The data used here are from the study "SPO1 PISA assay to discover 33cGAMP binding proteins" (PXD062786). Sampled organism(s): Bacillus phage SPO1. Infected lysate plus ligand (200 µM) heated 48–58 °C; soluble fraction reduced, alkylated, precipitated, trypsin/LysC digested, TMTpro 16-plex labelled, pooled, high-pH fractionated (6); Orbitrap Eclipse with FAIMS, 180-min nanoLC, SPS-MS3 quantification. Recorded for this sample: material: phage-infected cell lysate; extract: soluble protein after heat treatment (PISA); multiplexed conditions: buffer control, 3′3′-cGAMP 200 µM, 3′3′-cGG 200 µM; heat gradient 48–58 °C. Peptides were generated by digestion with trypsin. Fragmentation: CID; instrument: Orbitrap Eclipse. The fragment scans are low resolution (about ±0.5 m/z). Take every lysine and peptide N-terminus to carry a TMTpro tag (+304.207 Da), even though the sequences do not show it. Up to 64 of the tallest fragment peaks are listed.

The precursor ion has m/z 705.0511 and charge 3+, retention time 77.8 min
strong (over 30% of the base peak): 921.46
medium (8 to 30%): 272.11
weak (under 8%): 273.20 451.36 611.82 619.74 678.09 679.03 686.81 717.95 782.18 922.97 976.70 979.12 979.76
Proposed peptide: ETLAAKPDEYDPR
How sure: 0.90
Chemical formula: C81[13C]14H151N19[15N]4O30; Monoisotopic mass: 2112.1348 Da; Mass error: -1.6 ppm; Intensity explained: 87%; Cleavages seen: 3 of 12; Measured neutral mass: 2112.131 Da; Residues the ladder does not order: E1-K6, P7-D8, E9-D11, P12-R13
Labelled peaks: y2 +PR at 272.11; b6++ at 611.82; b8++ +PD at 717.95; b11++ +EYD at 921.46